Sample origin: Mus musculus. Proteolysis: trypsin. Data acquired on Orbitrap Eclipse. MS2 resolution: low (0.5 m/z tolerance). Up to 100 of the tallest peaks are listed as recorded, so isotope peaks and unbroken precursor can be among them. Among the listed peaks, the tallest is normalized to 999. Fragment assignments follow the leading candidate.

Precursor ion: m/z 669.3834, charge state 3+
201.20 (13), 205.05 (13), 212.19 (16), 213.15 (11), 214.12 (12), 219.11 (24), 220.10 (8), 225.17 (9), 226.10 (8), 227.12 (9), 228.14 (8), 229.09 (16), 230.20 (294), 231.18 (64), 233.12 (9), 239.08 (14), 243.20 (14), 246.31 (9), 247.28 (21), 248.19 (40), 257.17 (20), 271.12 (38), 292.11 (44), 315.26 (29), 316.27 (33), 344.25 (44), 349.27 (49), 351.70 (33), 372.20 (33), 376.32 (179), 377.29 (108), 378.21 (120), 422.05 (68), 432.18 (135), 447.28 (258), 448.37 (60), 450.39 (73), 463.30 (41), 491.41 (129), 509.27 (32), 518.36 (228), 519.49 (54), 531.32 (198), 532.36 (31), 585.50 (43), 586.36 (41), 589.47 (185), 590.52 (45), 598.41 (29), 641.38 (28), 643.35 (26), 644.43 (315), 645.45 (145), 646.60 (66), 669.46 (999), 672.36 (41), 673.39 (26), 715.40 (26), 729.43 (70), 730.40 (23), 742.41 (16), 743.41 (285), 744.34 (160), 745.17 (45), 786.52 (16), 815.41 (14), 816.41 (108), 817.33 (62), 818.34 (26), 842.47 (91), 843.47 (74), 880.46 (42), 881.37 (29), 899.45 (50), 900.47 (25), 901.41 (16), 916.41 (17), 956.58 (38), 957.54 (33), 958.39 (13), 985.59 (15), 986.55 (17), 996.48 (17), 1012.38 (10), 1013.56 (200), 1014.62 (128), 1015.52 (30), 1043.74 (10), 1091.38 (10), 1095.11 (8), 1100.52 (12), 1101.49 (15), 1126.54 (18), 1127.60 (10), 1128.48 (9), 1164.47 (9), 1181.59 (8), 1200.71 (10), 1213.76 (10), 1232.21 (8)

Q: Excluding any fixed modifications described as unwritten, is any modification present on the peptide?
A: Yes, a TMT 6/10/11-plex tag on the N-terminus, oxidation on M13 and a TMT 6/10/11-plex tag on K17.

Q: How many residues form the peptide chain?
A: Length: 17 residues.

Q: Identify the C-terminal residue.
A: Lysine, written K.

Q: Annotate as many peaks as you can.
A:
* 376.32 = y(1) +K(+229.16)
* 447.28 = y(2) +A
* 518.36 = y(3) +A
* 589.47 = y(4) +A
* 880.46 = y(7) +SGM(+15.99)
* 432.18 = b(2) +(+229.16)-SD
* 531.32 = b(3) +V
* 644.43 = b(4) +I
* 743.41 = b(5) +V
* 842.47 = b(6) +V
* 899.45 = b(7) +G
* 450.39 = b(7)²⁺
* 956.58 = b(8) +G
* 1013.56 = b(9) +G
* 1126.54 = b(10) +I
* 1213.76 = b(11) +S
* 816.41 = b(16)²⁺
* 729.43 = y(14)-H2O²⁺
* 598.41 = b(11)-H2O²⁺
* 715.40 = a(5)
* 448.37 = y(2) M+1
* 519.49 = y(3) M+1
* 532.36 = b(3) M+1
* 590.52 = y(4) M+1
* 645.45 = b(4) M+1
* 744.34 = b(5) M+1
* 881.37 = y(7) M+1
* 900.47 = b(7) M+1
* 1014.62 = b(9) M+1
* 1127.60 = b(10) M+1

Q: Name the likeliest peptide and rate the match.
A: (+229.16)-SDVIVVGGGISGM(+15.99)AAAK(+229.16)
How sure: near certain
Alternatives: none in contention

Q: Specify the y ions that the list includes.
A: y1, y2, y3, y4 and y7.

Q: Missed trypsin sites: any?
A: No.